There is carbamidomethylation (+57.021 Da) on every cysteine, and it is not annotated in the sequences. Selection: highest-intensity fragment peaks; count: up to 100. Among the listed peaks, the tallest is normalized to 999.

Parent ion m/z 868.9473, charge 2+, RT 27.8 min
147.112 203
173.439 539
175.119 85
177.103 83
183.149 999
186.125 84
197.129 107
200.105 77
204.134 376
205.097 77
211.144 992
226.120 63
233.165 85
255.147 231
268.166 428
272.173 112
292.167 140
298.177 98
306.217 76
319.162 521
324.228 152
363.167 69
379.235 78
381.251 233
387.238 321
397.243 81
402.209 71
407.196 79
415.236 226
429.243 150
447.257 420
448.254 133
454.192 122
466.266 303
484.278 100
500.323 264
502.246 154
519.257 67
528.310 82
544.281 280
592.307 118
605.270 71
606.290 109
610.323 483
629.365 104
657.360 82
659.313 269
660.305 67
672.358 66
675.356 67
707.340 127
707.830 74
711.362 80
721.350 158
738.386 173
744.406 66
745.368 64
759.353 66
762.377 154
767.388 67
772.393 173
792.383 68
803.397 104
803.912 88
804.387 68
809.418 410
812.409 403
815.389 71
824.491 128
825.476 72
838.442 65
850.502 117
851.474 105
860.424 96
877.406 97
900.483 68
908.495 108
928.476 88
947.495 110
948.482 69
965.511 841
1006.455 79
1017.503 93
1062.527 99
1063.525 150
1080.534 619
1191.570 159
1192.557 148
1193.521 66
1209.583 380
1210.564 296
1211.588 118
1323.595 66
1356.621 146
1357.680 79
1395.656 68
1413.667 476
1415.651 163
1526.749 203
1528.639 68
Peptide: LPLGFEN[+0.9840]GVAQYKDGK
Conf.: firm, 99%
Calculated mass: 1735.8781 Da | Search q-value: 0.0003 | Residues the ladder does not order: none
Labelled peaks: y1 (147.112) | int GF-CO (177.103) | a2 (183.149) | y2-H2O (186.125) | int AQ (200.105) | y2 (204.134) | int GF (205.097) | b2 (211.144) | int PLG (268.166) | int YK (292.167) | b3-H2O (306.217) | y3 (319.162) | b3 (324.228) | int AQY (363.167) | b4 (381.251) | int YKD (407.196) | int PLGF (415.236) | y4-H2O (429.243) | y4 (447.257) | a5 (500.323) | b5 (528.310) | int PLGFE (544.281) | y5-H2O (592.307) | y5 (610.323) | a6 (629.365) | b6 (657.360) | y13++ (707.340) | y6-NH3 (721.350) | y6 (738.386) | b14++ (767.388) | b7 (772.393) | y7-NH3 (792.383) | y15-H2O++ (803.397) | y7 (809.418) | y15++ (812.409) | precursor-NH3++ (860.424) | a9 (900.483) | y8 (908.495) | b9 (928.476) | y9-H2O (947.495) | y9-NH3 (948.482) | y9 (965.511) | y10-H2O (1062.527) | y10-NH3 (1063.525) | y10 (1080.534) | y11-H2O (1191.570) | y11-NH3 (1192.557) | y11 (1209.583) | y12 (1356.621) | y13-H2O (1395.656) | y13 (1413.667) | y14 (1526.749)

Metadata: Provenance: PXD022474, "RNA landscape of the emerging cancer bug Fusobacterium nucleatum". Sampled organism(s): Fusobacterium nucleatum subsp. nucleatum ATCC 23726. The sample: strain: ATCC 23726. Protein digestion was performed with trypsin. MS2 spectra: HCD, acquired on Orbitrap Fusion.